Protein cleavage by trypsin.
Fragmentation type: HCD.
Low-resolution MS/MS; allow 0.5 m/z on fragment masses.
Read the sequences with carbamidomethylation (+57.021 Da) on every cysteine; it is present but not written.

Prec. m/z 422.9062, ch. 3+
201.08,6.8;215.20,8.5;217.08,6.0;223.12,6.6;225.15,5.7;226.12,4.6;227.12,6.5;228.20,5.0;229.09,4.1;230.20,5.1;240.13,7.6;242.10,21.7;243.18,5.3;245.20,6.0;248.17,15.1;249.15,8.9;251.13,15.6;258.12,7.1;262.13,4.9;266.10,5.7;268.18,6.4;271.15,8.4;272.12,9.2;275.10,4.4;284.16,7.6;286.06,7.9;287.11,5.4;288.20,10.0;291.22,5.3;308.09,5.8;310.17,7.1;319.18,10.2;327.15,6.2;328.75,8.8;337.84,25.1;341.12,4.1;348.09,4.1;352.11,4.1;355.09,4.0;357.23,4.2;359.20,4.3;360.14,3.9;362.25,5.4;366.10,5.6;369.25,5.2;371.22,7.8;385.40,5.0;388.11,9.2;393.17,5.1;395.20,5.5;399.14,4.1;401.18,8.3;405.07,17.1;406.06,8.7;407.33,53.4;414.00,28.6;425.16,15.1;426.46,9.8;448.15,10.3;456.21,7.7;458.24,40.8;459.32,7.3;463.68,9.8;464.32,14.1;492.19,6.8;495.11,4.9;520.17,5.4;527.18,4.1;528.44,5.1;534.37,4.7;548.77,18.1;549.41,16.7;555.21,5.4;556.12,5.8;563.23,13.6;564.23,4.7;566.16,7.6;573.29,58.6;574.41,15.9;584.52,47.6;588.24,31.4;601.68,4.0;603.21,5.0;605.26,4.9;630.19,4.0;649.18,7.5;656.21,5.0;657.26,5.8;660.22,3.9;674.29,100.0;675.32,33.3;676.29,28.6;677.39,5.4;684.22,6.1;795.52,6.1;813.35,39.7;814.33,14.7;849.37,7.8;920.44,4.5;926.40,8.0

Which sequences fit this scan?
VAGLIHLDEATK
Confidence in the match: 99%
Runners-up: none

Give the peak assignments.
248.17 -> y(2), 319.18 -> y(3), 448.15 -> y(4), 563.23 -> y(5), 813.35 -> y(7), 407.33 -> y(7)++, 926.40 -> y(8), 463.68 -> y(8)++, 548.77 -> y(10)++, 584.52 -> y(11)++, 341.12 -> b(4), 573.29 -> b(6)-H2O, 401.18 -> b(8)-H2O++, 564.23 -> y(5) 13C, 574.41 -> b(6)-H2O 13C, 814.33 -> y(7) 13C

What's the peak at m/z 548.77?
The peak at m/z 548.77 is y(10)++: the last 10 residues (GLIHLDEATK), charge 2+.

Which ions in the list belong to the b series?
b4.

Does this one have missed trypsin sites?
No missed sites.